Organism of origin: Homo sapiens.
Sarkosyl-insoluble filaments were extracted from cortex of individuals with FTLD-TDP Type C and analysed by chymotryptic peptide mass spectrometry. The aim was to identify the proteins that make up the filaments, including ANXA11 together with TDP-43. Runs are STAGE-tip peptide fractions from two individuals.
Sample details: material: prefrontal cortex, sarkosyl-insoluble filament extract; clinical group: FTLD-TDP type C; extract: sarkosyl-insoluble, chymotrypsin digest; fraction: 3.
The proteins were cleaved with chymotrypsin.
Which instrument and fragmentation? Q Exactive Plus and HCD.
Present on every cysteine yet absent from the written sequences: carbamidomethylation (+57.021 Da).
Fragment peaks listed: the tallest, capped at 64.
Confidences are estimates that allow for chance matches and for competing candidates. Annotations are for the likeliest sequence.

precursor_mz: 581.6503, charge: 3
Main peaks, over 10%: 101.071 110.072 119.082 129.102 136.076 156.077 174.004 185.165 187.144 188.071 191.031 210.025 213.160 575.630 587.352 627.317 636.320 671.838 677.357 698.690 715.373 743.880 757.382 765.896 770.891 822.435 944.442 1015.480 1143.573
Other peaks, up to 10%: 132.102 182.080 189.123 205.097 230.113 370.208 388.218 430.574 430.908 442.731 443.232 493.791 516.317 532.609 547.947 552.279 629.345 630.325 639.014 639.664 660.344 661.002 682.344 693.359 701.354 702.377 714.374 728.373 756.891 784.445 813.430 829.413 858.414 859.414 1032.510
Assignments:
Imm-Q	101.071
y1	132.102
a2	185.165
y2	189.123
b2	213.160
y4-H2O	370.208
y4	388.218
y9-NH3++	442.731
y5	516.317
y6	587.352
y12++	629.345
y7	702.377
y14++	715.373
y15-H2O++	756.891
y15-NH3++	757.382
y15++	765.896
y16-H2O++	813.430
y16++	822.435
Sequence: VLTGDRISAQDAKQAGL, probability 99%
Molecular formula: C73H127N23O26
Calculated mass: 1741.9323 Da
Error: -1.8 ppm
Protein: Enoyl-CoA hydratase, mitochondrial (ECHS1, P30084)
Location: 192-208
Protein's organism: Homo sapiens
Order not shown by the fragments: G4-D5, R6-Q10, Q14-A15